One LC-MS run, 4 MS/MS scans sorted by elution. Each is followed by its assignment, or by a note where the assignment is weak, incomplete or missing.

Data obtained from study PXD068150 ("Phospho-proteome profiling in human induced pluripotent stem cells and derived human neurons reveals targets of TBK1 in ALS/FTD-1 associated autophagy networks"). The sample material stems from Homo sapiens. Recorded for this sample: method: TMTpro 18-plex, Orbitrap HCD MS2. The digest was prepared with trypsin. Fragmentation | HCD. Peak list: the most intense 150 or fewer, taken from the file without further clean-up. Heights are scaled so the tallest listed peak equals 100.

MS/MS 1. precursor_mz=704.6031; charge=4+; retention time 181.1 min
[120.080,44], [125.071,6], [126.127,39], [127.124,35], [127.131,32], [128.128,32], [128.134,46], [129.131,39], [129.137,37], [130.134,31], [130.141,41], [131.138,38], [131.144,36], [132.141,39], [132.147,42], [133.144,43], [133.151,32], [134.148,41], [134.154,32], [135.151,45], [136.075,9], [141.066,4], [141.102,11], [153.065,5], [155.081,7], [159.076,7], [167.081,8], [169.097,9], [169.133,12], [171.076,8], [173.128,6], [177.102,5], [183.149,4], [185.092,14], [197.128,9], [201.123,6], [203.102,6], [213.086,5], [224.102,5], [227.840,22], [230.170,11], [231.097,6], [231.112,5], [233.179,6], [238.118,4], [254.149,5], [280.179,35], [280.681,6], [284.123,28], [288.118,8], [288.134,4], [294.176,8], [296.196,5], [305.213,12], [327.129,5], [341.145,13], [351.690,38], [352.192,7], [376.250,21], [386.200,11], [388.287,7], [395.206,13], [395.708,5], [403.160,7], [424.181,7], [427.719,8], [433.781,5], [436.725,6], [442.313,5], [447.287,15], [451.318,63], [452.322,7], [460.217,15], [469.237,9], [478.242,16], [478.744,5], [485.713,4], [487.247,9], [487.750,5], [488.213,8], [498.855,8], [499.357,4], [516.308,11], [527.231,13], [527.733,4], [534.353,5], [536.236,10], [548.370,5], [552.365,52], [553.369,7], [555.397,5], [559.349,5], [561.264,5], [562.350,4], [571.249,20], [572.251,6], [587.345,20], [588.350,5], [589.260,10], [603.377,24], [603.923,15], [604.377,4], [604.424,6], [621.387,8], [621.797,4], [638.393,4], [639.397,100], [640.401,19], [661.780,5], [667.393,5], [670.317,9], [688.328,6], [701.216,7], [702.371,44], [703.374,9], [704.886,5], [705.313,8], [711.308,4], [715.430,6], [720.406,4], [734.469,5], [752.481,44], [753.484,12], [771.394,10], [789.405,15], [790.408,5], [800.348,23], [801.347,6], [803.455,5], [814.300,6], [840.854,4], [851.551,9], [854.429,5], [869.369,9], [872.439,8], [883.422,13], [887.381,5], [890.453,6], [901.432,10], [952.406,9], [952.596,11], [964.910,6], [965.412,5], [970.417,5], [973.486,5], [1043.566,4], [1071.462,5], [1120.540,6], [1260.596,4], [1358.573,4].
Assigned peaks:
mz,ion
451.318,y1
552.365,y2
639.397,y3
752.481,y4
851.551,y5
952.596,y6
720.406,y11²⁺
376.250,b1
447.287,b2
800.348,b5
887.381,b6
534.353,y2-H2O
621.387,y3-H2O
734.469,y4-H2O
516.308,b3-H3PO4
587.345,b4-H3PO4
702.371,b5-H3PO4
789.405,b6-H3PO4
869.369,b6-H2O
890.453,b7-H3PO4
970.417,b7-H2O
1071.462,b8-H2O
1120.540,b9-H3PO4
1358.573,b11-H2O
141.066,internal GT-H2O
141.102,internal PA-CO
159.076,internal GT
169.097,internal PA
173.128,internal TV-CO
185.092,internal TT-H2O
201.123,internal TV
203.102,internal TT
213.086,internal TE-H2O
231.097,internal TE
284.123,internal PAD
288.118,internal TEG
341.145,internal PADG
488.213,internal PADGF
589.260,internal PADGFT
120.080,imm(F)
305.213,cleaved tag
126.127,tag reporter
127.124,tag reporter
127.131,tag reporter
128.128,tag reporter
128.134,tag reporter
129.131,tag reporter
129.137,tag reporter
130.134,tag reporter
130.141,tag reporter
131.138,tag reporter
131.144,tag reporter
132.141,tag reporter
132.147,tag reporter
133.144,tag reporter
133.151,tag reporter
134.148,tag reporter
134.154,tag reporter
135.151,tag reporter
452.322,y1 iso1
553.369,y2 iso1
588.350,b4-H3PO4 iso1
640.401,y3 iso1
703.374,b5-H3PO4 iso1
753.484,y4 iso1
790.408,b6-H3PO4 iso1
801.347,b5 iso1
Ranking:
#1 (+304.21)-AAS(+79.97)ADSTTEGTPADGFTVLSTK(+304.21) - 0.99
Mods: a TMTpro tag on the N-terminus, phosphorylation on S3 and a TMTpro tag on K22 | Molecular formula: C105[13C]14H194N25[15N]4O46P | Error: +0.4 ppm | Source protein: Core histone macro-H2A.1 (MACROH2A1, O75367) | Residues: 168-189

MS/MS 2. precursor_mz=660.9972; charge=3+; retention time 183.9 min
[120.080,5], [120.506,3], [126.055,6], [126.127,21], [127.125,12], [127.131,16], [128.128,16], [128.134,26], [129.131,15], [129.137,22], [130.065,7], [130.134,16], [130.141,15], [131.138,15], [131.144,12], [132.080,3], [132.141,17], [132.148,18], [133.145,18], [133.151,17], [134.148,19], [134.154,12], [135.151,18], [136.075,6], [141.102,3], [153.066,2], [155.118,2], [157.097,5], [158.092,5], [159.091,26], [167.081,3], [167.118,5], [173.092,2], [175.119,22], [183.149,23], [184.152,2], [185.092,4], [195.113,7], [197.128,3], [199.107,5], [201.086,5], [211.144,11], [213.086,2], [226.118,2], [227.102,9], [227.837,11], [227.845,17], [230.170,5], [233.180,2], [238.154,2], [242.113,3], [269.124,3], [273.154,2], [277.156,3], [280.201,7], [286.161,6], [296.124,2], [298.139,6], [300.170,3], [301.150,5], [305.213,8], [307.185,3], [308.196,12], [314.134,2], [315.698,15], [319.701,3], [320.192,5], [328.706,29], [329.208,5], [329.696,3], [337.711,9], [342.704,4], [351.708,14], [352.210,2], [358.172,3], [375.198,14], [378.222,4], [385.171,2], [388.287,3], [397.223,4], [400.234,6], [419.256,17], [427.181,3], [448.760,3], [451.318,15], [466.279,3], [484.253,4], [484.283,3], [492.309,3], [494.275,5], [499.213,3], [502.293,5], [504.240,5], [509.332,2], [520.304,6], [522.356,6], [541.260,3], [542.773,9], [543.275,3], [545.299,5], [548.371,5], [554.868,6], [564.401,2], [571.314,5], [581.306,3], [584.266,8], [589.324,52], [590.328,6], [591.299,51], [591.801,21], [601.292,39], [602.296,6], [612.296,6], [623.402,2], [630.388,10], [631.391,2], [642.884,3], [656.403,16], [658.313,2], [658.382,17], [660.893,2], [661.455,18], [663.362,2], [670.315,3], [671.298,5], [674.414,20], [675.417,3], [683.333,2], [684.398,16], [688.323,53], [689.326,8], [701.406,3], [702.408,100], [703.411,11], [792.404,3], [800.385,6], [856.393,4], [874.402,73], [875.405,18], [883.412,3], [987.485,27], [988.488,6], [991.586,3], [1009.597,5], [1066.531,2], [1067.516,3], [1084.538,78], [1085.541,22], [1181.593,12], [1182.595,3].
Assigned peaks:
mz,ion
175.119,y1
375.198,y3
504.240,y4
601.292,y5
301.150,y5²⁺
688.323,y6
874.402,y7
987.485,y8
1084.538,y9
542.773,y9²⁺
1181.593,y10
591.299,y10²⁺
419.256,b1
520.304,b2
800.385,b4
158.092,y1-NH3
358.172,y3-NH3
584.266,y5-NH3
670.315,y6-H2O
671.298,y6-NH3
856.393,y7-H2O
1066.531,y9-H2O
1067.516,y9-NH3
502.293,b2-H2O
589.324,b3-H3PO4
702.408,b4-H3PO4
1009.597,b7-H3PO4
492.309,a2
157.097,internal SP-CO
167.081,internal SP-H2O
167.118,internal PP-CO
173.092,internal EA-CO
183.149,internal LP-CO
185.092,internal SP
195.113,internal PP
199.107,internal PE-CO
201.086,internal EA
211.144,internal LP
227.102,internal PE
296.124,internal SPE-H2O
298.139,internal PEA
300.170,internal LW
308.196,internal LPP
314.134,internal SPE
385.171,internal SPEA
397.223,internal PLW
427.181,internal PEAE
484.253,internal PLWS
494.275,internal PPLW
581.306,internal PPLWS
159.091,imm(W)
305.213,cleaved tag
126.127,tag reporter
127.125,tag reporter
127.131,tag reporter
128.128,tag reporter
128.134,tag reporter
129.131,tag reporter
129.137,tag reporter
130.134,tag reporter
130.141,tag reporter
131.138,tag reporter
131.144,tag reporter
132.141,tag reporter
132.148,tag reporter
133.145,tag reporter
133.151,tag reporter
134.148,tag reporter
134.154,tag reporter
135.151,tag reporter
184.152,internal LP-CO iso1
543.275,y9²⁺ iso1
590.328,b3-H3PO4 iso1
591.801,y10²⁺ iso1
602.296,y5 iso1
689.326,y6 iso1
703.411,b4-H3PO4 iso1
875.405,y7 iso1
988.488,y8 iso1
1085.541,y9 iso1
1182.595,y10 iso1
Ranking:
#1 (+304.21)-NTS(+79.97)LPPLWSPEAER - 0.95
Mods: a TMTpro tag on the N-terminus and phosphorylation on S3 | Molecular formula: C79[13C]7H135N20[15N]2O29P | Error: +1.0 ppm | Source protein: Nuclear pore complex protein Nup153 (NUP153, P49790) | Residues: 201-214

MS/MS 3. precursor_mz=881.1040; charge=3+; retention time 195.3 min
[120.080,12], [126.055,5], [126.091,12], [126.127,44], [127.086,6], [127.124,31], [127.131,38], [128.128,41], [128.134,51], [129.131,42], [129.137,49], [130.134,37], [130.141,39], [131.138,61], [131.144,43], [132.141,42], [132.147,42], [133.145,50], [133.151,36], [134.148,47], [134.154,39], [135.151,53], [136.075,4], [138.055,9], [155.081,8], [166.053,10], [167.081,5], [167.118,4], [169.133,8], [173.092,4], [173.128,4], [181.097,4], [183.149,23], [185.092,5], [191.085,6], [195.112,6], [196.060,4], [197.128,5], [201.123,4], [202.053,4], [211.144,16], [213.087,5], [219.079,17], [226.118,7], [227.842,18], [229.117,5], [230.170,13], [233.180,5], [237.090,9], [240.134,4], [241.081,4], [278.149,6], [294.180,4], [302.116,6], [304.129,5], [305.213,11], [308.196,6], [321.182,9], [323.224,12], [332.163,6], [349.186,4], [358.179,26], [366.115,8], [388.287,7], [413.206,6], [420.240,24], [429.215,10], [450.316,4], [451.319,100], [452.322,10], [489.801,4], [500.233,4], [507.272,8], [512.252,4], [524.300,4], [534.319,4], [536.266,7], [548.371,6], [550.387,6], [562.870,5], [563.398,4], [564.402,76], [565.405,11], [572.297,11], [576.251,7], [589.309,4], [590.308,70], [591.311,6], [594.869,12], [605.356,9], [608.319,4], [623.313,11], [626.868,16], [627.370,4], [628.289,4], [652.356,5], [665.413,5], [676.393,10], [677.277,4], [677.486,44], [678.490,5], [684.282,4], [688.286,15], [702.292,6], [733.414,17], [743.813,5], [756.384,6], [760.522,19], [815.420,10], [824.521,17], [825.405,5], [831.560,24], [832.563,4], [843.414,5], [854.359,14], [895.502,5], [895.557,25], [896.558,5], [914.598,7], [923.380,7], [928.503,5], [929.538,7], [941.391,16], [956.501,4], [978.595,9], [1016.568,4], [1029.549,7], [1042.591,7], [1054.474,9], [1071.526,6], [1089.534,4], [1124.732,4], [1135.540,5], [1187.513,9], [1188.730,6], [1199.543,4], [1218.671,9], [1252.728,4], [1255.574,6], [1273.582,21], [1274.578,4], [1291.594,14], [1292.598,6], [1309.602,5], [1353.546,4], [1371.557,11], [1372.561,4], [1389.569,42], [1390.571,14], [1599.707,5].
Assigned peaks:
mz,ion
451.319,y1
564.402,y2
677.486,y3
824.521,y4
895.557,y5
1042.591,y6
1252.728,y8
626.868,y8²⁺
420.240,b1
507.272,b2
688.286,b3
1187.513,b8
1389.569,b10
1599.707,b12
760.522,y4-CH4SO
831.560,y5-CH4SO
978.595,y6-CH4SO
1188.730,y8-CH4SO
594.869,y8-CH4SO²⁺
590.308,b3-H3PO4
854.359,b5-H2O
941.391,b6-H2O
1054.474,b7-H2O
1089.534,b8-H3PO4
1291.594,b10-H3PO4
1371.557,b10-H2O
167.081,internal PS-H2O
173.128,internal SL-CO
183.149,internal PL-CO
185.092,internal PS
191.085,internal M(+15.99)A-CO
201.123,internal SL
211.144,internal PL
213.087,internal DP
219.079,internal M(+15.99)A
229.117,internal LD
332.163,internal LM(+15.99)A
358.179,internal PLM(+15.99)
366.115,internal M(+15.99)AM(+15.99)
429.215,internal PLM(+15.99)A
500.233,internal PSSLD
576.251,internal PLM(+15.99)AM(+15.99)
305.213,cleaved tag
126.127,tag reporter
127.124,tag reporter
127.131,tag reporter
128.128,tag reporter
128.134,tag reporter
129.131,tag reporter
129.137,tag reporter
130.134,tag reporter
130.141,tag reporter
131.138,tag reporter
131.144,tag reporter
132.141,tag reporter
132.147,tag reporter
133.145,tag reporter
133.151,tag reporter
134.148,tag reporter
134.154,tag reporter
135.151,tag reporter
452.322,y1 iso1
565.405,y2 iso1
591.311,b3-H3PO4 iso1
627.370,y8²⁺ iso1
678.490,y3 iso1
832.563,y5-CH4SO iso1
896.558,y5 iso1
1292.598,b10-H3PO4 iso1
1372.561,b10-H2O iso1
1390.571,b10 iso1
Ranking:
#1 (+304.21)-DST(+79.97)PSSLDSDPLM(+15.99)AM(+15.99)LLK(+304.21) - 0.90
Mods: a TMTpro tag on the N-terminus, phosphorylation on T3, oxidation on M13, oxidation on M15 and a TMTpro tag on K18 | Molecular formula: C97[13C]14H188N21[15N]4O41PS2 | Error: -0.9 ppm | Source protein: Neuron navigator 1 (NAV1, Q8NEY1) | Residues: 1835-1852

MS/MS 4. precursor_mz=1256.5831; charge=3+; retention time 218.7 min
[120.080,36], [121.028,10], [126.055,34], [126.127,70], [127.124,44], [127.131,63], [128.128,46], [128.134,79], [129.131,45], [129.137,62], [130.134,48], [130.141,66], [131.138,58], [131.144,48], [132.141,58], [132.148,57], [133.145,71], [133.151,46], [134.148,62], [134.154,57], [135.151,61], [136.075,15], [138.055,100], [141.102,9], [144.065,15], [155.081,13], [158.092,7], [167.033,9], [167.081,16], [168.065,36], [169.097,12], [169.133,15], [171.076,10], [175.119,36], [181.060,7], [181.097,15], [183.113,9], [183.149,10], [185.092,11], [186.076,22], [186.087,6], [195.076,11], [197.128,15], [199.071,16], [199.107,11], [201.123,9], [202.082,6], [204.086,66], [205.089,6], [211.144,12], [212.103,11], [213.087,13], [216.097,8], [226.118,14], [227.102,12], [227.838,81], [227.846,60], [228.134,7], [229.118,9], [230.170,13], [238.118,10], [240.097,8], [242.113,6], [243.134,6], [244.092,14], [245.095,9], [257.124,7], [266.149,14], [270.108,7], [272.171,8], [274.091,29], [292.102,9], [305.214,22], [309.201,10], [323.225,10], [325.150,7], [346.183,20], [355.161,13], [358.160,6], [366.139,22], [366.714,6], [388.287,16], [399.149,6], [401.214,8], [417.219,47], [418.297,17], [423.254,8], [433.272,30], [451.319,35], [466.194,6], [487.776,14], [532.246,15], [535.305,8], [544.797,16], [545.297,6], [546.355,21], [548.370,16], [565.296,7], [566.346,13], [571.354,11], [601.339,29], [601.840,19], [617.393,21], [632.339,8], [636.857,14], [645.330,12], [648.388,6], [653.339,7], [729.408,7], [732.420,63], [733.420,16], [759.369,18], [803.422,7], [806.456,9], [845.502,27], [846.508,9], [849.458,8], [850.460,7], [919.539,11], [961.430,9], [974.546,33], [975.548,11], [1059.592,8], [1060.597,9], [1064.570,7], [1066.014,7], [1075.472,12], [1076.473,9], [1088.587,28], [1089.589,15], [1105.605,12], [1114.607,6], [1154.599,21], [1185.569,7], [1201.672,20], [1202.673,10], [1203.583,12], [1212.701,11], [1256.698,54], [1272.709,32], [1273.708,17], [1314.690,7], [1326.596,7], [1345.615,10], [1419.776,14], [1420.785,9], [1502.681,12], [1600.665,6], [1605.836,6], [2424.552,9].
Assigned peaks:
mz,ion
175.119,y1
346.183,y3
417.219,y4
532.246,y5
645.330,y6
759.369,y7
961.430,y9
1075.472,y10
1600.665,y15
433.272,b1
546.355,b2
617.393,b3
732.420,b4
845.502,b5
974.546,b6
1088.587,b7
1201.672,b8
1272.709,b9
1419.776,b10
158.092,y1-NH3
1502.681,y15-H3PO4
1060.597,a7
244.092,internal DAG
358.160,internal DLE
120.080,imm(F)
305.214,cleaved tag
126.127,tag reporter
127.124,tag reporter
127.131,tag reporter
128.128,tag reporter
128.134,tag reporter
129.131,tag reporter
129.137,tag reporter
130.134,tag reporter
130.141,tag reporter
131.138,tag reporter
131.144,tag reporter
132.141,tag reporter
132.148,tag reporter
133.145,tag reporter
133.151,tag reporter
134.148,tag reporter
134.154,tag reporter
135.151,tag reporter
733.420,b4 iso1
846.508,b5 iso1
975.548,b6 iso1
1076.473,y10 iso1
1089.589,b7 iso1
1202.673,b8 iso1
1273.708,b9 iso1
1420.785,b10 iso1
Ranking:
#1 (+304.21)-QLADLENLAFVTDGNFDSASS(+79.97)LNSDNLDAGNR - 0.45
#2 (+304.21)-QLADLENLAFVTDGNFDSAS(+79.97)SLNSDNLDAGNR - 0.30
#3 (+304.21)-QLADLENLAFVTDGNFDS(+79.97)ASSLNSDNLDAGNR - 0.20
The fragments leave the site open.
Source protein: tRNA (guanine(27)-N(2))-dimethyltransferase (TRMT1L, Q7Z2T5) | Residues: 87-118